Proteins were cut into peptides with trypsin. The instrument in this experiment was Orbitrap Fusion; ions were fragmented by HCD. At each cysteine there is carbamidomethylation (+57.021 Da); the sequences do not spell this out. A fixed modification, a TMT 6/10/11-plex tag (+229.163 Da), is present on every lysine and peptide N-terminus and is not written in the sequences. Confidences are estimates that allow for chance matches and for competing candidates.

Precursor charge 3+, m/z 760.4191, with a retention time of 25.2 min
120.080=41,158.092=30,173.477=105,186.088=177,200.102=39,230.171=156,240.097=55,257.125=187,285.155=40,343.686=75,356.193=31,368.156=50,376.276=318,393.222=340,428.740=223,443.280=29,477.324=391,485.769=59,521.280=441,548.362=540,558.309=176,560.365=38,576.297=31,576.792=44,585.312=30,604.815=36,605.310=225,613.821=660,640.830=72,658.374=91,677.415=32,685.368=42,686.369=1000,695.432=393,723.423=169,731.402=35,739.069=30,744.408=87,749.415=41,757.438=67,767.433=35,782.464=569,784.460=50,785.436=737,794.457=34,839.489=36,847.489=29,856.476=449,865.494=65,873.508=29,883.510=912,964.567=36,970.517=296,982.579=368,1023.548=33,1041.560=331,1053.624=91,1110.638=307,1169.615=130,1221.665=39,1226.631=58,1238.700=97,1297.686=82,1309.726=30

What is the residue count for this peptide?
20 amino acid residues.

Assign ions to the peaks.
376.276 y_1, 477.324 y_2, 548.362 y_3, 695.432 y_4, 782.464 y_5, 883.510 y_6, 982.579 y_7, 1053.624 y_8, 1110.638 y_9, 1238.700 y_10, 1309.726 y_11, 443.280 b_3, 558.309 b_4, 686.369 b_6, 785.436 b_7, 856.476 b_8, 970.517 b_9, 1041.560 b_10, 1169.615 b_11, 1226.631 b_12, 1297.686 b_13, 677.415 y_4-H2O, 865.494 y_6-H2O, 964.567 y_7-H2O, 1221.665 y_10-NH3, 767.433 b_7-H2O, 1023.548 b_10-H2O, 658.374 a_6, 757.438 a_7, 158.092 internal AN-CO, 186.088 internal AN, 200.102 internal AQ, 257.125 internal ANA, 285.155 internal VAN, 356.193 internal AVAN, 120.080 Imm-F, 230.171 intact tag

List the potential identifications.
AAADGAVANAQGAVTSFATK
Estimated confidence: 0.99

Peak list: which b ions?
b3, b4, b6, b7, b8, b9, b10, b11, b12 and b13.

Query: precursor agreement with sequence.
Error in ppm: +1.4 (calculated m/z 760.4180).

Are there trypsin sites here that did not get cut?
It has none.

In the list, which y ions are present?
y1, y2, y3, y4, y5, y6, y7, y8, y9, y10 and y11.